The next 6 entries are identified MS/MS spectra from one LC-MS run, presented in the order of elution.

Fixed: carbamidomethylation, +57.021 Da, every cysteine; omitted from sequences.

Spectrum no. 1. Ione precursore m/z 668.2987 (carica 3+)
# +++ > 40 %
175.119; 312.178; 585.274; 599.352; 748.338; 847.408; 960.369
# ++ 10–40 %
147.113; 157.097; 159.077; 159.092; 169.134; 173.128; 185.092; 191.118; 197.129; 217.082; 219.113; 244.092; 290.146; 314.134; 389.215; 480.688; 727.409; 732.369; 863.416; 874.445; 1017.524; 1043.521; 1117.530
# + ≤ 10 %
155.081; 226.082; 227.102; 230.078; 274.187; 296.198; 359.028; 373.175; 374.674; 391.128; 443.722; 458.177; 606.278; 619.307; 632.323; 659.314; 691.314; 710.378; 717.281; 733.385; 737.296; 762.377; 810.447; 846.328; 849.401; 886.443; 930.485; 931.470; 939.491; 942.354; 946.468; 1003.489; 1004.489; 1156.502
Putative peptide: SPEMGSQENPVVYGTDHR, probability 90%
Annotation:
a_2	157.097
int(GT)	159.077
int(PV-CO)	169.134
y_1	175.119
b_2	185.092
int(PV)	197.129
int(TD)	217.082
int(EN-H2O)	226.082
int(PE)	227.102
int(EN)	244.092
int(PVV)	296.198
y_2	312.178
b_3	314.134
y_6^2	374.674
y_5	585.274
b_7	717.281
y_6	748.338
b_8	846.328
y_7	847.408
b_9-H2O	942.354
y_8	946.468
b_9	960.369
y_9	1043.521
b_11	1156.502

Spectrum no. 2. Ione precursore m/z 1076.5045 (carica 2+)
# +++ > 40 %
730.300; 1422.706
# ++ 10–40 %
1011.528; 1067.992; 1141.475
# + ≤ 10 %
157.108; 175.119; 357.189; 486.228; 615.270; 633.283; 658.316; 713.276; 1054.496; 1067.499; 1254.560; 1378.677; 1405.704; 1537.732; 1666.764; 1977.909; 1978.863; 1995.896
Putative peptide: RAEEEDPGAADLYTMGTVAR, probability 90%
Annotation:
y_1-H2O	157.108
y_1	175.119
b_3	357.189
b_4	486.228
b_5	615.270
b_6-NH3	713.276
b_6	730.300
y_9	1011.528
precursor-H2O^2	1067.499
precursor-NH3^2	1067.992
b_11	1141.475
b_12	1254.560
y_14	1422.706
y_15	1537.732
y_16	1666.764
y_19-NH3	1978.863
y_19	1995.896

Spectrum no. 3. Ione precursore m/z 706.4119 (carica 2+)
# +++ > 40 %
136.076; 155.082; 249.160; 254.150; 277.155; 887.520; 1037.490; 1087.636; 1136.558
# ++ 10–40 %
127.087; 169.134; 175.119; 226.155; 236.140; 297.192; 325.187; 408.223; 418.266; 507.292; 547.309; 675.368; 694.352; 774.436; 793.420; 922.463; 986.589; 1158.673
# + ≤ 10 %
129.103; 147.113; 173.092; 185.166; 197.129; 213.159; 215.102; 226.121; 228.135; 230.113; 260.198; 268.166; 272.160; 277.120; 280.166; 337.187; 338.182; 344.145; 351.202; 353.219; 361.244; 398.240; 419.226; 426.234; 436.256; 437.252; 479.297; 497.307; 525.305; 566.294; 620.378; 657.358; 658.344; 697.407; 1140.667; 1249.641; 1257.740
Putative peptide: GPVATVLVQEGTLK, probability 99%
Annotation:
a_2	127.087
y_1-H2O	129.103
y_1	147.113
b_2	155.082
int(PV-CO)	169.134
int(AT)	173.092
int(VL-CO)	185.166
int(PV)	197.129
int(VL)	213.159
a_3	226.155
int(VQ)	228.135
b_3-H2O	236.140
b_3	254.150
y_2	260.198
int(PVA)	268.166
int(VAT)	272.160
a_4	297.192
b_4	325.187
y_3	361.244
a_5	398.240
b_5-H2O	408.223
y_4	418.266
b_5	426.234
a_6	497.307
b_6-H2O	507.292
b_6	525.305
y_5	547.309
b_7-H2O	620.378
y_6-H2O	657.358
y_6-NH3	658.344
y_6	675.368
precursor-H2O^2	697.407
y_7	774.436
y_8	887.520
y_9	986.589
y_10	1087.636
y_11-H2O	1140.667
y_11	1158.673
y_12	1257.740
Apparently also in the isolation window: YLVDEVQEVYR [z=2] - y_1 175.119, b_2 277.155, y_2 338.182, y_3 437.252, y_4 566.294, y_5 694.352, y_6 793.420, y_7 922.463, y_8 1037.490, y_9 1136.558, y_10 1249.641

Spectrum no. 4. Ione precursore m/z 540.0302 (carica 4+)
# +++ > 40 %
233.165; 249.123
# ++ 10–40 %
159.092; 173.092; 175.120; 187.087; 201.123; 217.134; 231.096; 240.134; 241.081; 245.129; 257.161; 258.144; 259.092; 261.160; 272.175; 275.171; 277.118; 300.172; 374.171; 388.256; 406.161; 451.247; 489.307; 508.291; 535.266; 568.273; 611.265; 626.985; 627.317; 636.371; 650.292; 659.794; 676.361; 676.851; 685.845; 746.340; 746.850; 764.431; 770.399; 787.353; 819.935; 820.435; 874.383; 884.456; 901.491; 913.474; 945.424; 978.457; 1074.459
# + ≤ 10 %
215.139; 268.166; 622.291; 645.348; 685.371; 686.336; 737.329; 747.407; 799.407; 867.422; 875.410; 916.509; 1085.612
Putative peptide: LFEEVSTHELAHQFTIQK, probability 99%
Annotation:
a_2	233.165
y_2-H2O	257.161
y_2-NH3	258.144
b_2	261.160
y_2	275.171
y_3	388.256
int(FEE)	406.161
y_7^2	451.247
y_4	489.307
y_5	636.371
y_11^2	676.361
y_6-NH3	747.407
y_6	764.431
y_13^2	770.399
y_14^2	819.935
y_14^2+i	820.435
y_15^2	884.456
y_7	901.491
y_9	1085.612

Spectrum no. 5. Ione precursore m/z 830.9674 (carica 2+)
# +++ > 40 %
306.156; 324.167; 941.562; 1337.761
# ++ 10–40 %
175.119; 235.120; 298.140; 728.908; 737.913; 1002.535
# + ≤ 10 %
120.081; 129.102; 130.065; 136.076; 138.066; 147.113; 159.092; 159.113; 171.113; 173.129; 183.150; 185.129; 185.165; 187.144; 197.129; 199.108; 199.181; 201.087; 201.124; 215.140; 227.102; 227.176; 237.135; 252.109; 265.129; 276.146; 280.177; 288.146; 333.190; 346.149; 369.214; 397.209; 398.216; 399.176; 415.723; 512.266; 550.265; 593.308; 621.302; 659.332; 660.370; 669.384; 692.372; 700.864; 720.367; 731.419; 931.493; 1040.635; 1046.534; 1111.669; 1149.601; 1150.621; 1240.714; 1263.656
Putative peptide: SVHPEAVPLALMVAAR, probability 99%
Annotation:
a_2	159.113
int(AV)	171.113
y_1	175.119
int(LA)	185.129
int(VP)	197.129
int(PE-CO)	199.108
int(EA)	201.087
int(PE)	227.102
int(HP)	235.120
int(VH)	237.135
int(PEA)	298.140
b_3-H2O	306.156
b_3	324.167
int(PEAV)	397.209
b_5	550.265
a_6	593.308
b_6	621.302
y_13^2	669.384
a_7	692.372
b_7	720.367
y_14-H2O^2	728.908
y_7	731.419
y_14^2	737.913
y_9	941.562
y_10	1040.635
y_11	1111.669
y_12	1240.714
y_13	1337.761

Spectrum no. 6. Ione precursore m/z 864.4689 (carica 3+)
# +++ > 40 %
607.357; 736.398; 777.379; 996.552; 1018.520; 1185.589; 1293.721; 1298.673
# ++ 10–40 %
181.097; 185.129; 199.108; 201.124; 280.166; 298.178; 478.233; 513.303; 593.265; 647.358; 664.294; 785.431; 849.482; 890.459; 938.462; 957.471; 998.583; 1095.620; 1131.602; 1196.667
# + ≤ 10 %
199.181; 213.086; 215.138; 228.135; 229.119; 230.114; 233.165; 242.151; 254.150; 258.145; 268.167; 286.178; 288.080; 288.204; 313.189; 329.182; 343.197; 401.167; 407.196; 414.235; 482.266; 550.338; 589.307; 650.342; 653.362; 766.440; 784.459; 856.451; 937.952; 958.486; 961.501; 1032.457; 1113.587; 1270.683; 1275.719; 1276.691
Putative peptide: GFVREPVGDLDLPTVFLEGYVLR, probability 99%
Annotation:
int(PT-H2O)	181.097
int(PT)	199.108
int(TV)	201.124
int(DL)	229.119
int(PVG)	254.150
int(PTV-H2O)	280.166
y_2	288.204
int(PTV)	298.178
int(GDLD)	401.167
y_4	550.338
b_5	589.307
y_5	607.357
y_11^2	647.358
y_6	736.398
b_7	785.431
y_7	849.482
b_9	957.471
y_8	996.552
y_9	1095.620
b_11	1185.589
y_10	1196.667
a_12	1270.683
y_11-H2O	1275.719
y_11-NH3	1276.691
y_11	1293.721
b_12	1298.673
Apparently also in the isolation window: AITQVGTISANGDETIGAIIADAMEK [z=3] - b_2 185.129, b_3 286.178, y_3 407.196, b_4 414.235, y_4 478.233, b_5 513.303, y_6 664.294, y_7 777.379, b_8 784.459, y_8 890.459, y_9 961.501, y_10 1018.520, b_12 1113.587, y_11 1131.602

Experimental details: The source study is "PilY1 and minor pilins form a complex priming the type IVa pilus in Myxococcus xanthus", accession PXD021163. Species: Myxococcus xanthus DK 1622. Sample details: strain: DK1622 derivative. The protein sample was treated with trypsin for digestion. The spectra were recorded on Q Exactive.